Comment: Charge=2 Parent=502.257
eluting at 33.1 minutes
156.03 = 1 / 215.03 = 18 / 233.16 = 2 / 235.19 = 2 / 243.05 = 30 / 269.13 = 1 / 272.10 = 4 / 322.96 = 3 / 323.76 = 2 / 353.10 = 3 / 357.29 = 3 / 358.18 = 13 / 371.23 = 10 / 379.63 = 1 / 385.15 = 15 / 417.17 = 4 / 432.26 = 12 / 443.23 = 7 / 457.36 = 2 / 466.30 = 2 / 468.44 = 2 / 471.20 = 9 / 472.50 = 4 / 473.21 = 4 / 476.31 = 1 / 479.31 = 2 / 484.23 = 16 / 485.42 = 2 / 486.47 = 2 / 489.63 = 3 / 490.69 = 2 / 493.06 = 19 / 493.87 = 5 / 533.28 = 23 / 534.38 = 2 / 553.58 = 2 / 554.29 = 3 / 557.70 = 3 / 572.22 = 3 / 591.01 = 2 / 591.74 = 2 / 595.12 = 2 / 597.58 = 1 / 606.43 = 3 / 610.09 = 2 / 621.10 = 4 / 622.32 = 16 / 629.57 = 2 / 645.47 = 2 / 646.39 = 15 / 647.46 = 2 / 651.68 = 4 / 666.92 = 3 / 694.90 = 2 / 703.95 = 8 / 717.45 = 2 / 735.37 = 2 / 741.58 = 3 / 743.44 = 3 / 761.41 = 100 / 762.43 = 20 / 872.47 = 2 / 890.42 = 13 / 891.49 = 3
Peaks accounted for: 269.13 (y2 +LH), 432.26 (y3 +Y), 533.28 (y4 +T), 646.39 (y5 +L), 761.41 (y6 +D), 890.42 (y7 +E), 243.05 (b2 +IE), 358.18 (b3 +D), 471.20 (b4 +L), 572.22 (b5 +T), 735.37 (b6 +Y), 743.44 (y6-18), 872.47 (y7-18), 554.29 (b5-18), 215.03 (a2), 443.23 (a4), 493.06 (precursor-18^2), 534.38 (y4 M+1), 647.46 (y5 M+1), 762.43 (y6 M+1), 891.49 (y7 M+1)
Potential peptides:
  IEDLTYLH - 0.99
Modifications: none
Elemental formula: C46H70N10O15
Theoretical neutral mass: 1002.5022 Da
Intensity explained: 65%
Bonds covered: 6 of 7
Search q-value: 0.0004
From protein: UPF0435 protein YfkK (yfkK, O35019)
Protein's organism: Bacillus subtilis
Neutral mass: 1002.499 Da
Specificity: one end was not made by the enzyme

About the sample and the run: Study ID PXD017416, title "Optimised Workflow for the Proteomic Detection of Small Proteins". The analysed material came from Bacillus subtilis subsp. subtilis str. 168. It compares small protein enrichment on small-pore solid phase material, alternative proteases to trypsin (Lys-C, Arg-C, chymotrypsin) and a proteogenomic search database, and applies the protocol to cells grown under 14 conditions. Conditions of this sample: strain: 168 trp+; material: cells (intracellular proteins); extract: Lys-C digest; method: LTQ Orbitrap Elite, CID. For digestion, trypsin was used. Fragmentation | CID. Low-resolution MS/MS; allow 0.5 m/z on fragment masses.